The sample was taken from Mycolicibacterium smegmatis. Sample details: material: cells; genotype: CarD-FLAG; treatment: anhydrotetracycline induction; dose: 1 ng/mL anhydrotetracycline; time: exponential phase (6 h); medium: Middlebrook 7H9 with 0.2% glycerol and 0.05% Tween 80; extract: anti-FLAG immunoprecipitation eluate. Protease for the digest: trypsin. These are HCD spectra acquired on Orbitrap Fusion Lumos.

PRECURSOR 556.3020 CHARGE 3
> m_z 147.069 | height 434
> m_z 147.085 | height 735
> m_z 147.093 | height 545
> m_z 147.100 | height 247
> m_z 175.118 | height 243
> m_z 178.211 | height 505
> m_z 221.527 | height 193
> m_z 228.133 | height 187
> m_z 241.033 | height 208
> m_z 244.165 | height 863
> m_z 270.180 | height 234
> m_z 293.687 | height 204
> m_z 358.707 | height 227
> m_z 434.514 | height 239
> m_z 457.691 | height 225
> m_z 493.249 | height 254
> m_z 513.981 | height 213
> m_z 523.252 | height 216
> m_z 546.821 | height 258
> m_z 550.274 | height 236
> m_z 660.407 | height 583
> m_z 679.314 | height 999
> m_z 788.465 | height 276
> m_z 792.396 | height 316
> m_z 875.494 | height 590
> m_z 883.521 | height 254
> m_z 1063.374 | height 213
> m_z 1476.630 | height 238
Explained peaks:
m/z 228.133: int(QV)
m/z 244.165: y2
m/z 270.180: int(GVL)
m/z 493.249: b5
m/z 550.274: b6
m/z 660.407: y6
m/z 679.314: b7
m/z 788.465: y7
m/z 792.396: b8
m/z 875.494: y8
Top hit: AGHQVGEISQGVLFPK (fairly high, 90%)
Modifications: none
Chemical formula: C75H119N21O22
Monoisotopic mass: 1665.8839 Da
Precursor error: +0.2 ppm
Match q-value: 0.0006
Protein: Lhr helicase/ probable uracil glycosylase (lhr, A0QT91)
Precursor neutral mass: 1665.884 Da
Order not fixed by the main ion series: A1-V5, G11-F14, P15-K16